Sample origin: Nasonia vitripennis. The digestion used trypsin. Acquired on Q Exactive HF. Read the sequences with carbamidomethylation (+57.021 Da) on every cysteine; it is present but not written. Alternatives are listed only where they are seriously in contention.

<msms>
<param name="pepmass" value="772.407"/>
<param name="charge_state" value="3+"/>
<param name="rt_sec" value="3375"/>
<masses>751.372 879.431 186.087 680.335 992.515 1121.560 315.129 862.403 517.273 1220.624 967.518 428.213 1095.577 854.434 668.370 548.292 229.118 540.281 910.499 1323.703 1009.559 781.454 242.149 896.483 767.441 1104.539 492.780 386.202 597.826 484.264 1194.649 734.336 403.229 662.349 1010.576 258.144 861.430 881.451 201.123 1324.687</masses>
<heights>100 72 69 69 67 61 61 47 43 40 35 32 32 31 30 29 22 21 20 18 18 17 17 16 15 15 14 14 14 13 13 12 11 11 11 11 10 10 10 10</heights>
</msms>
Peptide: NAEIKPSNLQVELQAYNQQK
Confidence: 0.99
Explained intensity: 83%; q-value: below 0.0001; Protein's organism: Nasonia vitripennis; Measured neutral mass: 2314.199 Da; Stretches of unproven order: N1-A2, K5-N8, Q18-K20
Assignments:
y3 403.229
y4 517.273
y5 680.335
y6 751.372
y7 879.431
y8 992.515
y9 1121.560
y10 1220.624
b2 186.087
b3 315.129
b4 428.213
b8 854.434
b9 967.518
b9^2+ 484.264
b10 1095.577
b10^2+ 548.292
b11 1194.649
b11^2+ 597.826
b12^2+ 662.349
y2-NH3 258.144
y3-NH3 386.202
y7-NH3 862.403
y9-NH3 1104.539
internal-VE-CO 201.123
internal-VE 229.118
internal-LQ 242.149
internal-PSNLQ 540.281